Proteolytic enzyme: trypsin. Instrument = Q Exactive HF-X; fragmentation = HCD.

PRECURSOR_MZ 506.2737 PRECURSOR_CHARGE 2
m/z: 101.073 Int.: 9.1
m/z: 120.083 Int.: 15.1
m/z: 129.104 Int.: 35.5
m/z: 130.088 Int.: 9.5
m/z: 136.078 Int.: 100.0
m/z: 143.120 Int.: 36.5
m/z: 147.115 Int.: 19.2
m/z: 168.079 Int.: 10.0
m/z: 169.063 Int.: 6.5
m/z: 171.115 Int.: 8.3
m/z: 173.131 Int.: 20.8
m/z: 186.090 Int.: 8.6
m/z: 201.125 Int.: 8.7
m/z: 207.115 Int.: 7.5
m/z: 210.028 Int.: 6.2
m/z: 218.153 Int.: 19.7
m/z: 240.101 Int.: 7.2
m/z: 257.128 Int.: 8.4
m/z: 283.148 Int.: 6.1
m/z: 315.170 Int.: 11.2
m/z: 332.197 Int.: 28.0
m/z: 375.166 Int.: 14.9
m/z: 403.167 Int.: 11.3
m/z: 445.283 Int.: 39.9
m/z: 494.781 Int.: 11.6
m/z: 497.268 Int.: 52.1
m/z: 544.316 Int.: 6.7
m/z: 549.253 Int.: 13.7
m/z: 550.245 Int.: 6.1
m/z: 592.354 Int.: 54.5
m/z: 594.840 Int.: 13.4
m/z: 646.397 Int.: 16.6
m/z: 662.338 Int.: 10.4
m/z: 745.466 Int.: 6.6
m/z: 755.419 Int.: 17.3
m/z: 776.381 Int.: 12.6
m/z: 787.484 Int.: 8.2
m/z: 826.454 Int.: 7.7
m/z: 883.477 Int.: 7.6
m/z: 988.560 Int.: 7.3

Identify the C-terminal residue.
K (lysine).

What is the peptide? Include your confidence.
QGAYFLNAK
Confidence: very high, 99%

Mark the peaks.
* 147.115 = y1
* 218.153 = y2
* 332.197 = y3
* 445.283 = y4
* 592.354 = y5
* 755.419 = y6
* 826.454 = y7
* 883.477 = y8
* 186.090 = b2
* 257.128 = b3
* 129.104 = y1-H2O
* 130.088 = y1-NH3
* 201.125 = y2-NH3
* 315.170 = y3-NH3
* 168.079 = b2-H2O
* 169.063 = b2-NH3
* 240.101 = b3-NH3
* 403.167 = b4-NH3
* 549.253 = b5-H2O
* 662.338 = b6-H2O
* 776.381 = b7-H2O
* 101.073 = a1
* 497.268 = p-H2O(2+)
* 120.083 = immonium F
* 136.078 = immonium Y

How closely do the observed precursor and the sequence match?
With a calculated m/z of 506.2665, the error comes to +14.1 ppm.